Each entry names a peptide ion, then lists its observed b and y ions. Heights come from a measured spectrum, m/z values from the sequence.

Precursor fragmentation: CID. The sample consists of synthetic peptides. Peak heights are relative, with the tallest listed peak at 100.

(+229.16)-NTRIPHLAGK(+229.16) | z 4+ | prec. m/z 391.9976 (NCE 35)
474.782  100 b6^2+, 433.297  27 y2, 504.334  23 y3, 354.552  22 b7^3+,
378.231  19 b8^3+, 316.857  12 b6^3+, 309.213  4 y4^2+, 531.325  4 b7^2+,
376.276  3 y1, 406.253  2 b5^2+, 252.671  1 y3^2+

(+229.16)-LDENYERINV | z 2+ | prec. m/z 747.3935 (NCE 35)
458.281  100 b2, 688.854  74 b9^2+, 575.291  67 b7^2+, 1036.506  41 y8,
576.270  36 y9^2+, 587.324  28 b3, 501.314  27 y4, 701.367  24 b4,
864.430  23 b5, 907.463  23 y7, 993.473  22 b6, 343.254  21 b1,
1151.533  17 y9, 631.833  13 b8^2+, 315.682  9 y5^2+, 345.213  6 y3,
793.420  6 y6, 630.357  5 y5, 232.129  2 y2, 1149.574  2 b7,
518.757  1 y8^2+

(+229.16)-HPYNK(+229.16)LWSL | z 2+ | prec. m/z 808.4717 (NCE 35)
1249.714  100 y8, 699.408  46 b7^2+, 367.229  39 b1, 606.369  30 b6^2+,
742.924  18 b8^2+, 549.827  12 b5^2+, 989.598  5 y6, 741.388  4 b4,
875.555  4 y5, 1152.661  4 y7, 625.361  3 y8^2+, 627.345  3 b3,
1211.730  1 b6

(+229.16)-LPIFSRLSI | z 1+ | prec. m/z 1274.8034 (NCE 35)
932.556  100 y8, 943.593  97 b6, 1143.709  91 b8, 700.460  38 b4,
1056.677  29 b7, 553.391  27 b3, 787.492  26 b5, 722.420  15 y6,
488.319  10 y4, 575.351  8 y5, 835.504  6 y7, 440.307  5 b2

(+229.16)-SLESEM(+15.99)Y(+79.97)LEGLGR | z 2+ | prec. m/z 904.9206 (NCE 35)
887.402  100 y7, 559.329  63 b3, 402.246  58 y4, 1250.512  43 y10,
775.404  33 b5, 1407.595  27 b9, 430.286  21 b2, 531.289  16 y5,
1034.438  15 y8, 646.361  14 b4, 317.202  13 b1, 644.373  13 y6,
1577.701  12 b11, 1634.722  12 b12, 1165.469  11 b7, 1278.553  10 b8,
1464.617  9 b10, 345.224  8 y3, 746.823  8 y12^2+, 922.439  8 b6,
1379.555  8 y11, 1163.480  6 y9, 1492.639  6 y12, 444.205  3 y7^2+,
582.244  3 y9^2+, 625.760  3 y10^2+

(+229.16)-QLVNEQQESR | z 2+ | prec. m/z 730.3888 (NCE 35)
1102.549  100 y9, 890.396  80 y7, 813.467  79 b5, 358.229  78 b1,
570.381  76 b3, 989.465  76 y8, 471.313  72 b2, 1198.627  71 b8,
647.311  58 y5, 684.424  44 b4, 941.525  40 b6, 262.151  36 y2,
1069.584  27 b7, 1285.659  20 b9, 776.353  19 y6, 519.252  8 y4,
391.194  4 y3

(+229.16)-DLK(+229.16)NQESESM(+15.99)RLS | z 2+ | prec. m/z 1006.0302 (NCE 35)
833.935  100 y12^2+, 953.509  50 b12^2+, 825.377  33 y7, 896.967  33 b11^2+,
1186.683  33 b6, 1402.758  17 b8

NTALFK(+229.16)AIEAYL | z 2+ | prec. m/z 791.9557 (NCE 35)
726.408  100 b11^2+, 644.877  37 b10^2+, 734.934  23 y11^2+, 1088.667  13 b8,
609.358  11 b9^2+, 1217.709  8 b9, 547.287  6 b5, 679.366  6 y6,
1288.746  5 b10, 495.245  4 y4, 648.892  4 y9^2+, 904.545  4 b6,
975.582  4 b7, 295.165  3 y2, 544.837  3 b8^2+, 608.329  3 y5,
366.202  2 y3, 400.219  2 b4, 488.295  2 b7^2+, 684.410  2 y10^2+,
1036.624  2 y7, 1183.692  2 y8, 592.350  1 y8^2+, 1296.776  1 y9

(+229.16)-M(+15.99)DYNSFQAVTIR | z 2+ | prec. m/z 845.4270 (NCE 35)
1198.621  100 y10, 492.233  28 b2, 1313.648  28 y11, 1035.558  17 y9,
1301.603  17 b9, 921.515  16 y8, 769.339  11 b4, 389.251  10 y3,
1202.535  10 b8, 834.483  9 y7, 1131.498  9 b7, 687.415  8 y6,
377.206  7 b1, 559.356  7 y5, 655.296  7 b3, 856.371  7 b5,
1003.439  6 b6, 488.319  5 y4, 1402.651  4 b10, 1515.735  3 b11,
288.203  2 y2, 657.328  2 y11^2+

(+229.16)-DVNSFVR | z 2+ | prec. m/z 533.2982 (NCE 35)
721.399  100 y6, 792.409  91 b5, 891.477  82 b6, 345.197  56 b1,
645.341  45 b4, 175.119  41 y1, 558.308  18 b3, 508.288  16 y4,
444.266  14 b2, 622.331  14 y5, 421.256  7 y3, 274.187  6 y2,
361.203  2 y6^2+, 311.669  1 y5^2+

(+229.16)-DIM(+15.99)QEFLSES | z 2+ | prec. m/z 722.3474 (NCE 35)
1122.570  100 b7, 345.197  61 b1, 605.317  51 b3, 1009.486  51 b6,
1099.498  51 y9, 862.418  49 b5, 711.320  37 y6, 1209.602  29 b8,
582.277  24 y5, 322.124  15 y3, 435.209  12 y4, 839.378  12 y7,
733.375  10 b4, 458.281  5 b2, 986.414  5 y8, 235.092  2 y2

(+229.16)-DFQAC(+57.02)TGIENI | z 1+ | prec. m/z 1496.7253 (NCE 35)
1251.588  100 b9, 1122.545  94 b8, 1365.631  75 b10, 1009.461  72 b7,
620.324  43 b3, 691.361  37 b4, 851.392  37 b5, 952.440  34 b6,
492.266  8 b2, 1152.535  3 y10, 806.371  1 y7

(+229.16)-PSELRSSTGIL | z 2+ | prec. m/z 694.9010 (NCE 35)
629.354  100 b10^2+, 543.298  46 b3, 846.504  44 y8, 572.812  36 b9^2+,
490.287  19 y5, 656.382  13 b4, 406.745  11 b5^2+, 544.301  11 b8^2+,
414.255  7 b2, 1144.616  7 b9, 733.420  6 y7, 1062.579  6 y10,
450.261  4 b6^2+, 493.777  4 b7^2+, 812.483  4 b5, 975.547  4 y9,
531.793  3 y10^2+, 488.277  1 y9^2+, 577.319  1 y6, 986.547  1 b7

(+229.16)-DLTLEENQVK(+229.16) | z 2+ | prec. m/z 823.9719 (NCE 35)
801.456  100 b5, 376.276  80 y1, 975.531  72 y6, 717.446  69 y4,
846.488  67 y5, 1088.615  67 y7, 930.498  65 b6, 345.197  64 b1,
1189.663  64 y8, 1271.668  62 b9, 1172.600  60 b8, 559.329  57 b3,
672.413  49 b4, 1302.747  49 y9, 458.281  37 b2, 475.344  34 y2,
1044.541  29 b7, 603.403  22 y3